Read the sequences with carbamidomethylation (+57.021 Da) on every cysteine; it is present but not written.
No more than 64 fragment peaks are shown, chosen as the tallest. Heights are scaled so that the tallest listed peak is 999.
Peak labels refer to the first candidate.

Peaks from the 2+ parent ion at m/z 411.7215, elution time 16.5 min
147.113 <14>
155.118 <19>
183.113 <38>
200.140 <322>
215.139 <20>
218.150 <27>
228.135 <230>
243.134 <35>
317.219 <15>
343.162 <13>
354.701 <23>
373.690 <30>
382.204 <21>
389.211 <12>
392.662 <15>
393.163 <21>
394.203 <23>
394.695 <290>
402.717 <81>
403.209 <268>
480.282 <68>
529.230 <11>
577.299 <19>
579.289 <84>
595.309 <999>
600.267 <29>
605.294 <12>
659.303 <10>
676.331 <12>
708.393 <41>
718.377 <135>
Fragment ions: y1 at 147.113, a2 at 200.140, y2 at 218.150, b2 at 228.135, y3 at 317.219, b3 at 343.162, y6²⁺ at 354.701, precursor-H2O²⁺ at 402.717, precursor-NH3²⁺ at 403.209, y4 at 480.282, y5-H2O at 577.299, y5 at 595.309, b5 at 605.294, b6-NH3 at 659.303, b6 at 676.331, y6 at 708.393
Proposed peptide: NLDYVAK (very high, 99%)
Calculated monoisotopic mass: 821.4283 Da
Precursor error: +0.2 ppm
From protein: UPF0478 protein SAV1739 (SAV1739, Q99TC5)
Position in protein: 33-39
Species: Staphylococcus aureus
Precursor neutral mass: 821.428 Da

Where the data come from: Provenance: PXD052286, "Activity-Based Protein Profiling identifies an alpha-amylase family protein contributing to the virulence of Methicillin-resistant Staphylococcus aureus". Origin (species): Staphylococcus aureus. Proteins were proteolysed with trypsin. Tandem mass spectra were obtained on LTQ Orbitrap by means of CID fragmentation.